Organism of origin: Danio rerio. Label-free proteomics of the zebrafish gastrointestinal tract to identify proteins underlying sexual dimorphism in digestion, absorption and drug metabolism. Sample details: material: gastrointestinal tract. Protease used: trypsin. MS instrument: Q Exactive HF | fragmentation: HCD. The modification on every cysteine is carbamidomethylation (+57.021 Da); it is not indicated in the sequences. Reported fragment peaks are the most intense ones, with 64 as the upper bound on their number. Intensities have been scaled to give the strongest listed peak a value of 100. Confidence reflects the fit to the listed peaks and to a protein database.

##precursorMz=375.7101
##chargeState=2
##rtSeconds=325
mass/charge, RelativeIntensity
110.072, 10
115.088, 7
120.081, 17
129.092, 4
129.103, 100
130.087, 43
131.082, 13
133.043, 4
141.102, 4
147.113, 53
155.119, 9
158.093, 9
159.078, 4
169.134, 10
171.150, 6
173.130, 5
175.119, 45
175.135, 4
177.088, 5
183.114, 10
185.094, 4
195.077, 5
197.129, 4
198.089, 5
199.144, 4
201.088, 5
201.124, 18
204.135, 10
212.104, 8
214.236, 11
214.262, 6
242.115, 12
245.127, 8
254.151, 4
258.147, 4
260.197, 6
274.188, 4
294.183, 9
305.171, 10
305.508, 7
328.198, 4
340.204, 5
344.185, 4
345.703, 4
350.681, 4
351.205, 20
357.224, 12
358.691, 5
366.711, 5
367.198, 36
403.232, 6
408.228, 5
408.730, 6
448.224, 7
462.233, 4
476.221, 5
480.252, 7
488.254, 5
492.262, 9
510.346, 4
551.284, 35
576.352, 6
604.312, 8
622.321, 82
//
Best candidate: KAAEGFK (firm)
Modifications: none; Elemental formula: C34H55N9O10; Calculated mass: 749.4072 Da; Explained intensity: 55%; Bond coverage: 6 of 6; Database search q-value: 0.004; Taxon: Danio rerio; Precursor neutral mass: 749.406 Da; Order not fixed by the main ion series: none
Peak annotations: y1 = 147.113, y2 = 294.183, y3 = 351.205, y4 = 480.252, y5 = 551.284, y6 = 622.321, b6 = 604.312, y1-H2O = 129.103, y1-NH3 = 130.087, y4-H2O = 462.233, b2-NH3 = 183.114, b3-NH3 = 254.151, precursor-H2O(2+) = 366.711, precursor-NH3(2+) = 367.198, int. AE = 201.088, immonium F = 120.081